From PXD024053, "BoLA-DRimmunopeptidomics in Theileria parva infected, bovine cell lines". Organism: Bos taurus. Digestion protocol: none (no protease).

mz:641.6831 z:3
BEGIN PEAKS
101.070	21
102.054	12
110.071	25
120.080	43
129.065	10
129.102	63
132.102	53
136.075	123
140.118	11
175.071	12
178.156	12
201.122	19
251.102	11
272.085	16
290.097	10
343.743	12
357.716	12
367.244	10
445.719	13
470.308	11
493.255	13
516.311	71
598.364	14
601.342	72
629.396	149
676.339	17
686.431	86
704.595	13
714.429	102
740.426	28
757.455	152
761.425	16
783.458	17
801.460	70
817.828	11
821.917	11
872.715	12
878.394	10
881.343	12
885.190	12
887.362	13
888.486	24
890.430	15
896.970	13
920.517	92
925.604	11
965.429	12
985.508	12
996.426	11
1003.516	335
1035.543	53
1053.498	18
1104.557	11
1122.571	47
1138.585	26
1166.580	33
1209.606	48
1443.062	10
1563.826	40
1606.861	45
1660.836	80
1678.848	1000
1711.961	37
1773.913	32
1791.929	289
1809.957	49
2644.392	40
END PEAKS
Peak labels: 132.10 is y1 | 516.31 is y4 | 629.40 is y5 | 757.46 is y6 | 920.52 is y7 | 1035.54 is y8 | 1122.57 is y9 | 1209.61 is y10 | 1809.96 is y15 | 367.24 is b3 | 601.34 is b5 | 714.43 is b6 | 357.72 is b6++ | 801.46 is b7 | 888.49 is b8 | 1003.52 is b9 | 1166.58 is b10 | 1563.83 is b13 | 1678.85 is b14 | 1791.93 is b15 | 740.43 is y6-NH3 | 1104.56 is y9-H2O | 896.97 is y15-NH3++ | 985.51 is b9-H2O | 493.26 is b9-H2O++ | 1660.84 is b14-H2O | 1773.91 is b15-H2O | 686.43 is a6 | 1138.59 is a10 | 175.07 is internal SS | 201.12 is internal SI | 272.09 is internal SSD-H2O | 290.10 is internal SSD | 101.07 is immonium Q | 120.08 is immonium F | 136.08 is immonium Y
Interpretation: LPRFSISSDYQLRDIL, probability 0.99
Modifications: none; Monoisotopic mass: 1922.0262 Da; Precursor error: +0.7 ppm; Intensity explained: 86%; Protein: Endopin 2C (Q32T06); Protein's organism: Bos taurus; Observed mass: 1922.027 Da; Stretches of unproven order: P2-R3, F4-S5